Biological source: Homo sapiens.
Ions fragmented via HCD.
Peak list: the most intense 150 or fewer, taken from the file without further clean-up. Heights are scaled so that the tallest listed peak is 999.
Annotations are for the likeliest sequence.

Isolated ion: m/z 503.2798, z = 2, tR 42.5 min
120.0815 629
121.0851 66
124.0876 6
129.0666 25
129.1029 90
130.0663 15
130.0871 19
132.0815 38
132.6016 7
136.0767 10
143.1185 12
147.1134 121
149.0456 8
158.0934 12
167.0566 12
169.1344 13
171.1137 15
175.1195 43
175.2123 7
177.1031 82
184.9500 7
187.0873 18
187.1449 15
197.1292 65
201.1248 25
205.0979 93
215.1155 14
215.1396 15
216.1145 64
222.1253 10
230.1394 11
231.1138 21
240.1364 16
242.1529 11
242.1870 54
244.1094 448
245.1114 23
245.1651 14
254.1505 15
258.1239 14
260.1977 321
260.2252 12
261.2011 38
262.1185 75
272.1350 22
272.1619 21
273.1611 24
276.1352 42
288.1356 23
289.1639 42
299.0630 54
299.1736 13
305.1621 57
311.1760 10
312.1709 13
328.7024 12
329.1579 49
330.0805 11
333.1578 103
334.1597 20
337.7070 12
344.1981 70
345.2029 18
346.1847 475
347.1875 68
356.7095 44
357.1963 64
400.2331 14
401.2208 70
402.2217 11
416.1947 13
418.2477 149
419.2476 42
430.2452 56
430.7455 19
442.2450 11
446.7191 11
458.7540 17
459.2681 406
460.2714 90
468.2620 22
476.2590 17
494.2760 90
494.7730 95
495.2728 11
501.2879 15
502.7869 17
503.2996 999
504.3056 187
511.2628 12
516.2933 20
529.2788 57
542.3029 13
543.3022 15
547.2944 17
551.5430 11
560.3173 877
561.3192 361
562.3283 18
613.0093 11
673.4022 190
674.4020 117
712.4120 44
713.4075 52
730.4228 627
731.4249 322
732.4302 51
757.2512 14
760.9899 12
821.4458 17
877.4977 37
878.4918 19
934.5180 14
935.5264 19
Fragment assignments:
175.1195 y_1
289.1639 y_3
346.1847 y_4
459.2681 y_5
230.1394 y_5(2+)
560.3173 y_6
673.4022 y_7
730.4228 y_8
877.4977 y_9
934.5180 y_10
129.0666 b_2
276.1352 b_3
333.1578 b_4
547.2944 b_6
158.0934 y_1-17
215.1155 y_2-17
272.1350 y_3-17
329.1579 y_4-17
442.2450 y_5-17
542.3029 y_6-18
712.4120 y_8-18
713.4075 y_8-17
356.7095 y_8-18(2+)
430.2452 y_9-18(2+)
458.7540 y_10-18(2+)
258.1239 b_3-18
529.2788 b_6-18
305.1621 a_4
494.2760 precursor-18(2+)
494.7730 precursor-17(2+)
143.1185 internal-GL-28
171.1137 internal-GL
177.1031 internal-GF-28
187.1449 internal-LT-28
197.1292 internal-LT-18
205.0979 internal-GF
215.1396 internal-LT
254.1505 internal-GLT-18
262.1185 internal-GFG
272.1619 internal-GLT
120.0815 F immonium
121.0851 F immonium M+1
334.1597 b_4 M+1
347.1875 y_4 M+1
430.7455 y_9-18(2+) M+1
460.2714 y_5 M+1
495.2728 precursor-17(2+) M+1
561.3192 y_6 M+1
674.4020 y_7 M+1
731.4249 y_8 M+1
732.4302 y_8 M+2
Best match: AGFGLTLGGGR [99%]
Chemical formula: C44H72N14O13
Monoisotopic mass: 1004.5403 Da
Mass error: +4.7 ppm
Backbone bonds with an ion: 9 of 10
Species: Homo sapiens
Neutral mass: 1004.545 Da
Residues the ladder does not order: none